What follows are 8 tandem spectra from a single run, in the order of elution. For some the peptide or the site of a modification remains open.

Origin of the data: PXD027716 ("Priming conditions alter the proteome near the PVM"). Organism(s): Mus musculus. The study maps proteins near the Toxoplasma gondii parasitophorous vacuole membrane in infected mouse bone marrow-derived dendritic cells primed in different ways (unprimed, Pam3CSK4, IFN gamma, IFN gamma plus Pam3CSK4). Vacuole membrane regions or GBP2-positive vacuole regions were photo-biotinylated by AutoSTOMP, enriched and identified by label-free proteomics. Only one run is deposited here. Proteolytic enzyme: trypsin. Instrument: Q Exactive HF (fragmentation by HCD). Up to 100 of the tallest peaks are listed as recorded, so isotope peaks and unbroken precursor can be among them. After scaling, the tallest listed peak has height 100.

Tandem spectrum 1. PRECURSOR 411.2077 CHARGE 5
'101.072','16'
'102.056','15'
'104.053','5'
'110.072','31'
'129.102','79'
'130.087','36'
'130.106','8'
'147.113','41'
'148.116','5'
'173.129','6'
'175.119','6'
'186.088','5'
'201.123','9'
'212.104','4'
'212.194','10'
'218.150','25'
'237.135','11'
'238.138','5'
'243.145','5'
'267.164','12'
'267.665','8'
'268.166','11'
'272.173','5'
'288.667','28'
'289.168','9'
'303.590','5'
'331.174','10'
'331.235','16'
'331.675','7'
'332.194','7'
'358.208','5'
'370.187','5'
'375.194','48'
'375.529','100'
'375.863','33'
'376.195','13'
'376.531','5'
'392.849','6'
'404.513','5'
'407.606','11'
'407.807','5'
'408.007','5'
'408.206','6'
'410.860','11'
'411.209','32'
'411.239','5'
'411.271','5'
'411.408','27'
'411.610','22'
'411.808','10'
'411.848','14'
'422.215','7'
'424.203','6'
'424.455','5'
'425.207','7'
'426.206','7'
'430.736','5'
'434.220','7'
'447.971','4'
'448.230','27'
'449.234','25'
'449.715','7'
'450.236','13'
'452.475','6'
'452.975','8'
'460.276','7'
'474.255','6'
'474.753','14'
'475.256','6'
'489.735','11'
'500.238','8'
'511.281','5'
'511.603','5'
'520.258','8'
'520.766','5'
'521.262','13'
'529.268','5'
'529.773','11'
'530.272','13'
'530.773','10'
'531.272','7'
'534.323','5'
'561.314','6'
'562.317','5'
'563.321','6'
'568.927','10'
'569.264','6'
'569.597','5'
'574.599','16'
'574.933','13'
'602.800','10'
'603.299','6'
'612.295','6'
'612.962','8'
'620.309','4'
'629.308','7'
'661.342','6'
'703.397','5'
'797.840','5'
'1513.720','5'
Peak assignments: no assignments
Candidates: not identified

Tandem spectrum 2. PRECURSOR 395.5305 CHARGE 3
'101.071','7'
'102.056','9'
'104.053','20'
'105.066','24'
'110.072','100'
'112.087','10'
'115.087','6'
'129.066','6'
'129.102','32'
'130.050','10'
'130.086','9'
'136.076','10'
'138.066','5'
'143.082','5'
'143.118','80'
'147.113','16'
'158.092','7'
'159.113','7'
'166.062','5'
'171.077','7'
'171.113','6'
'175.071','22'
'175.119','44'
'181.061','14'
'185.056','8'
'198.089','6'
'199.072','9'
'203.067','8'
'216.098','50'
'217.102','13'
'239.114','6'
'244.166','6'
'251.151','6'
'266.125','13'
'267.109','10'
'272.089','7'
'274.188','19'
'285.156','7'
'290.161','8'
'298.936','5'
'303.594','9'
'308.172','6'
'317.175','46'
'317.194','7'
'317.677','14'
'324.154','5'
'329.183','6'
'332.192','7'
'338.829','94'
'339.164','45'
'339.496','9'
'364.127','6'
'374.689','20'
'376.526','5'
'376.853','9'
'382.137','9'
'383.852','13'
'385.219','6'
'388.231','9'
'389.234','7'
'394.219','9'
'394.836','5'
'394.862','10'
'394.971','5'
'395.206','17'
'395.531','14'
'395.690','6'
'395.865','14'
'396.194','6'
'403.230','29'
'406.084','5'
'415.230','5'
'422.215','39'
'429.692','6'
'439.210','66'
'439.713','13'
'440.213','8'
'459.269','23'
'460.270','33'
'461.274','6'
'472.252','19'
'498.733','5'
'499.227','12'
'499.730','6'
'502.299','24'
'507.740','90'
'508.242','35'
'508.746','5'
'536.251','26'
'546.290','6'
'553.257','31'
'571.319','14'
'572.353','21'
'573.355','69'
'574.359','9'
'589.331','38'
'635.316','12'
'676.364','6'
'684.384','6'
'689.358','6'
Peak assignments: no assignments
Candidates: no reliable match

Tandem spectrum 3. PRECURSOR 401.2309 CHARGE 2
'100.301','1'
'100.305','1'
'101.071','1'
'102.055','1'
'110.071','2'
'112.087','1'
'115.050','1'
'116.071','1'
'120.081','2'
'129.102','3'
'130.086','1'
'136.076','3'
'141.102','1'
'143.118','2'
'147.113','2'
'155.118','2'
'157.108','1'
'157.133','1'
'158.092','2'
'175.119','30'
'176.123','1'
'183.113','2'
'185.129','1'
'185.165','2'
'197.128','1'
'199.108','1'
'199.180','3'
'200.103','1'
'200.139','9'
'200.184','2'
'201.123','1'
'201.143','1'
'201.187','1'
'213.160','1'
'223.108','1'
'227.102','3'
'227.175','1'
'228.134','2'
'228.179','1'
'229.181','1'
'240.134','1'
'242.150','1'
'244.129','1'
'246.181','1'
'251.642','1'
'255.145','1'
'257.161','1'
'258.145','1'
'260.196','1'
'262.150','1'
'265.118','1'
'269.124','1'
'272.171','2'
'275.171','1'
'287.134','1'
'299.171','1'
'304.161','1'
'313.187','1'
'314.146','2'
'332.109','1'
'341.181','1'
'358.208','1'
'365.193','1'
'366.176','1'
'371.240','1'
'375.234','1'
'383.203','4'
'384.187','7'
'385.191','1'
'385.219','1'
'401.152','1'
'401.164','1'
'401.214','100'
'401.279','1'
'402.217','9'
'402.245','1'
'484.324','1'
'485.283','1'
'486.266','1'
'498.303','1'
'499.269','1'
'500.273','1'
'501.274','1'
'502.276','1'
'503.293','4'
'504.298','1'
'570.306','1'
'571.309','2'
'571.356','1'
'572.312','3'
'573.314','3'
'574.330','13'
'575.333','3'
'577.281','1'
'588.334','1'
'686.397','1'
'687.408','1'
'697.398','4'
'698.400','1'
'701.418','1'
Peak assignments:
101.071 Imm-Q
112.087 Imm-R-NH3
157.108 y1-H2O+
158.092 y1-NH3+
175.119 y1+
176.123 y1+ isotope
200.139 a2+
201.143 a2+ isotope
228.134 b2+
262.150 y2+
299.171 b3+
313.187 internal-LAQ
358.208 y3-NH3+
375.234 y3+
485.283 y4-H2O+
486.266 y4-NH3+
503.293 y4+
504.298 y4+ isotope
574.330 y5+
575.333 y5+ isotope
Candidates:
- NLAQLSR (confidence 0.70)

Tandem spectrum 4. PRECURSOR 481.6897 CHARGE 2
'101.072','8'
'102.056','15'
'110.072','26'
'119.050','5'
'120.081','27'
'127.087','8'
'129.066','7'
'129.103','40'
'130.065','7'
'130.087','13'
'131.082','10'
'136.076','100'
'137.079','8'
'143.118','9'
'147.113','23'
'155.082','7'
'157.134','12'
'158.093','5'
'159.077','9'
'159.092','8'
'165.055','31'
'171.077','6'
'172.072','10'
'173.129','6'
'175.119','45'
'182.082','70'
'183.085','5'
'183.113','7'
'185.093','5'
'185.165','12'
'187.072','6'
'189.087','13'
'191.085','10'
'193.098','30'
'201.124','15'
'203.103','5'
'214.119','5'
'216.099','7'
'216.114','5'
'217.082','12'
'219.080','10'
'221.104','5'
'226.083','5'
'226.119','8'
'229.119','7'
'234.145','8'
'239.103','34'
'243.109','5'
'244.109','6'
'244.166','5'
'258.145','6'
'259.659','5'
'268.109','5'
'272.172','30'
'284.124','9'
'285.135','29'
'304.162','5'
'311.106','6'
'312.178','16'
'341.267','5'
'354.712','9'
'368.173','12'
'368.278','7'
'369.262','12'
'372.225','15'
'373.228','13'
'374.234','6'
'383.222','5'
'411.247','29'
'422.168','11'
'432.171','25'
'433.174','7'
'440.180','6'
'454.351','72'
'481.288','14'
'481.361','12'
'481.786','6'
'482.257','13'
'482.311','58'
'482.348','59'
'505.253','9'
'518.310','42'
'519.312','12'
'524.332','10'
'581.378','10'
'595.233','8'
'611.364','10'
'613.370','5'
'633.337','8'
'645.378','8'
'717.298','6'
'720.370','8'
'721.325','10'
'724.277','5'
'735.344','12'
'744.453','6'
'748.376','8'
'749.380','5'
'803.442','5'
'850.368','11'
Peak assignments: no assignments
Candidates: not identified

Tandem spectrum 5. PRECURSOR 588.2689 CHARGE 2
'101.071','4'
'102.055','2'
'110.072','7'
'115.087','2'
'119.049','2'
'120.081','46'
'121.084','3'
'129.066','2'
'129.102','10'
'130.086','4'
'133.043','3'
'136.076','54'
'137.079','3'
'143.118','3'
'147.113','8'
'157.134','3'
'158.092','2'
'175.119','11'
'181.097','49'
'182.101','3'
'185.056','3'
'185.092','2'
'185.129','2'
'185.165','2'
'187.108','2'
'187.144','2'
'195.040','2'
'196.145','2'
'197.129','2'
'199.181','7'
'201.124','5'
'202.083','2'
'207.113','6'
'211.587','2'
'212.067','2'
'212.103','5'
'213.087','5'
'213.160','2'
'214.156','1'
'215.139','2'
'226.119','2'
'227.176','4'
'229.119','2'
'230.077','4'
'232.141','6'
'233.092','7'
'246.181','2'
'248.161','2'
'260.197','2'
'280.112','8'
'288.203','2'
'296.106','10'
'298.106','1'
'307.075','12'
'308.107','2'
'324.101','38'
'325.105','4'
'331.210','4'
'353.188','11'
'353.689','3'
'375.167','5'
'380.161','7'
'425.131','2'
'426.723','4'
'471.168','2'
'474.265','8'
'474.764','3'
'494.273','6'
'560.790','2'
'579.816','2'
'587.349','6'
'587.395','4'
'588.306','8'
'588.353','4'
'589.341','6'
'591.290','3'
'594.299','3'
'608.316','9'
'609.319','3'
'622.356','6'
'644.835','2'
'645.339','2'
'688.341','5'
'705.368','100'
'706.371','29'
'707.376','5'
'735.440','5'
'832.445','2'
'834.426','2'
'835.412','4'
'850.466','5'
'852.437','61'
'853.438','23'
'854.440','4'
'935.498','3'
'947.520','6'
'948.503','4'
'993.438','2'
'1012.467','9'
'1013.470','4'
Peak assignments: no assignments
Candidates: unidentified

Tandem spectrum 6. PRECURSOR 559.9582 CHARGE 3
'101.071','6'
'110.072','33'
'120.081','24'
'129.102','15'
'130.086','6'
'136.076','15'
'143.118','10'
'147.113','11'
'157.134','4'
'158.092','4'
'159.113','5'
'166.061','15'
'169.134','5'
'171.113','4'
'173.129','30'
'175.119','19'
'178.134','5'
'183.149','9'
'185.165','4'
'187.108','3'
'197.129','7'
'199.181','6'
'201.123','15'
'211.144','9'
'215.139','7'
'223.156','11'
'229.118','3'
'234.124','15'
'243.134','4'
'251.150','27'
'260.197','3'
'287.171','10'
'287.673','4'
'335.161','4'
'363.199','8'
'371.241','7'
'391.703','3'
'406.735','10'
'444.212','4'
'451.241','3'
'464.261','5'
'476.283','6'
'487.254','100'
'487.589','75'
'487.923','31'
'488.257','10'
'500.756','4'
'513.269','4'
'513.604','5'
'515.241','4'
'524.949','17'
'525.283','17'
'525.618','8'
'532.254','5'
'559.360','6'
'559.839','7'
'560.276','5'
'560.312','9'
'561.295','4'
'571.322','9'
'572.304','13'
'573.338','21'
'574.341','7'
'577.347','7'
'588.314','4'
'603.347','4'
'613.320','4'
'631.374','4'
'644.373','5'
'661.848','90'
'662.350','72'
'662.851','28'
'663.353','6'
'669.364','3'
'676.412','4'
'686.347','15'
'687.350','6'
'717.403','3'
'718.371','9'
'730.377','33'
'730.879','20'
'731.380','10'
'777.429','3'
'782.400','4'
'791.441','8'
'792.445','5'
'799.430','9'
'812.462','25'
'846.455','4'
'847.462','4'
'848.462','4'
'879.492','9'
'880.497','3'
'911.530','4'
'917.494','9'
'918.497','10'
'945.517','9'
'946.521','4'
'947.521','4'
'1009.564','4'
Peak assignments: no assignments
Candidates: no peptide assigned

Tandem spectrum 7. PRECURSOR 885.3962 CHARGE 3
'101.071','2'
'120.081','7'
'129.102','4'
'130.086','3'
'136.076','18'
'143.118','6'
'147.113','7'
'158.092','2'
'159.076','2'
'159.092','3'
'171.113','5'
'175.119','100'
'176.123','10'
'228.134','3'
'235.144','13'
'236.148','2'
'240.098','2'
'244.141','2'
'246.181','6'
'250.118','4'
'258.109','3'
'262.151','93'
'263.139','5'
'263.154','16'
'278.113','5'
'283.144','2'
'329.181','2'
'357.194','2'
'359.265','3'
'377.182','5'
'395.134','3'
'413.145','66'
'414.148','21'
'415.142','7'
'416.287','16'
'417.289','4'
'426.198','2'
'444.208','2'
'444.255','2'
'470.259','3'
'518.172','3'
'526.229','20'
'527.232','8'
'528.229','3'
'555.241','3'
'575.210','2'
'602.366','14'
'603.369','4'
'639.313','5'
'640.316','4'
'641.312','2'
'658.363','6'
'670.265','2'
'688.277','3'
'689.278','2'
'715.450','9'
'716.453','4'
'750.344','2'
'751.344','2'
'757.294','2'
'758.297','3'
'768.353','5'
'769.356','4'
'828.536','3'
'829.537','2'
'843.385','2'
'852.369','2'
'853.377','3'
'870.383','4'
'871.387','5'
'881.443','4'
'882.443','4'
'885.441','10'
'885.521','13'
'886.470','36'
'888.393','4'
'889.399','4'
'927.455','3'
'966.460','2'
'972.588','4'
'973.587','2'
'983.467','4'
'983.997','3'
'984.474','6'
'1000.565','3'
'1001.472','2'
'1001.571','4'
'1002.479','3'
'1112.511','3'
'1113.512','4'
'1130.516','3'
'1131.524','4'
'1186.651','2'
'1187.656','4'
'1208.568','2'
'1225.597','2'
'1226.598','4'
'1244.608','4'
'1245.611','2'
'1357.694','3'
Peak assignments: no assignments
Candidates: unidentified

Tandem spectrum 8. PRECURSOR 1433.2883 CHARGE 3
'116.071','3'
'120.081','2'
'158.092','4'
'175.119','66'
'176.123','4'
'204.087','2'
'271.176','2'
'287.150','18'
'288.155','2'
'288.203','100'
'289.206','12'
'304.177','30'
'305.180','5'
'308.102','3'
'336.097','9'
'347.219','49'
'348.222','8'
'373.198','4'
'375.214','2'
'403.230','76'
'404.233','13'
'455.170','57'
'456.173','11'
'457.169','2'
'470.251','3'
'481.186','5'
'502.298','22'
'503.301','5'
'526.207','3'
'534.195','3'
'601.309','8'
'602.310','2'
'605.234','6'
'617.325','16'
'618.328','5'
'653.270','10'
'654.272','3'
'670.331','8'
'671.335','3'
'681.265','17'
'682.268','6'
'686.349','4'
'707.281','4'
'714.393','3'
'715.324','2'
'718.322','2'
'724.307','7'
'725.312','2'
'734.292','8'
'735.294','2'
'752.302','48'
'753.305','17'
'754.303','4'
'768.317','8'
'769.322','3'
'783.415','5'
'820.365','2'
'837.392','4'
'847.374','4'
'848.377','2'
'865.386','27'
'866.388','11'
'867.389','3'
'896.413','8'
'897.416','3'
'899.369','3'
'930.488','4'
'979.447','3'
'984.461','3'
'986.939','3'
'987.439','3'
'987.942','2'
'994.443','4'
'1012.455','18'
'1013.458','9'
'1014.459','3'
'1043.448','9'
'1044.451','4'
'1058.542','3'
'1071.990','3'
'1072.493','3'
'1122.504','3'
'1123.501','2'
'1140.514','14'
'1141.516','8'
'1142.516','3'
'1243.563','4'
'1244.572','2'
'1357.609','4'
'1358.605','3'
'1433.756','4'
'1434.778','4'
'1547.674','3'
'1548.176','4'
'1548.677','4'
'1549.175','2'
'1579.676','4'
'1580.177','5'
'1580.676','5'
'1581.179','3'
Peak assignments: no assignments
Candidates: no reliable match